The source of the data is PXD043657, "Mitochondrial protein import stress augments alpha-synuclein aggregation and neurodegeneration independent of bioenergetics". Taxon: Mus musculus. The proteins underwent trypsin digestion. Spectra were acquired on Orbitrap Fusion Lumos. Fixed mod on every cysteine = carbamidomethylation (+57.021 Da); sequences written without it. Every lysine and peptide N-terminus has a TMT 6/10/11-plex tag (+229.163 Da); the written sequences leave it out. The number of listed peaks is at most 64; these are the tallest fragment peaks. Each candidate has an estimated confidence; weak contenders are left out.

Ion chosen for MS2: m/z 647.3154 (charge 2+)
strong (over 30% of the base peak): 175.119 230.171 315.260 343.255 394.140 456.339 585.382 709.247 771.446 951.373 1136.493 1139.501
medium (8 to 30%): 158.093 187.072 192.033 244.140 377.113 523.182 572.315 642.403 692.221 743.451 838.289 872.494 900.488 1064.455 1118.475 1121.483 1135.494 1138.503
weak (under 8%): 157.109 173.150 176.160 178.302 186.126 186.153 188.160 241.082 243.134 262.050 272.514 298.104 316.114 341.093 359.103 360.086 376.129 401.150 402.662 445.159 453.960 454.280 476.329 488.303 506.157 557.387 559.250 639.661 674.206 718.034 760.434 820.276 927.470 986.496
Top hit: LIEADENM(ox)N, probability 50%; else LIEAEDNM(ox)N, probability 20%; else something else, probability 30%
Two adjacent residues could be the other way round.
Precursor neutral mass: 1292.616 Da
Identified fragments, taking the likeliest candidate: 394.140 [y3] | 523.182 [y4] | 709.247 [y6] | 838.289 [y7] | 951.373 [y8] | 343.255 [b1] | 456.339 [b2] | 585.382 [b3] | 771.446 [b5] | 900.488 [b6] | 376.129 [y3-H2O] | 377.113 [y3-NH3] | 506.157 [y4-NH3] | 692.221 [y6-NH3] | 820.276 [y7-H2O] | 315.260 [a1] | 557.387 [a3] | 743.451 [a5] | 872.494 [a6] | 187.072 [internal AD] | 243.134 [internal IE] | 298.104 [internal EAD-H2O] | 316.114 [internal EAD] | 445.159 [internal EADE] | 230.171 [tag ion]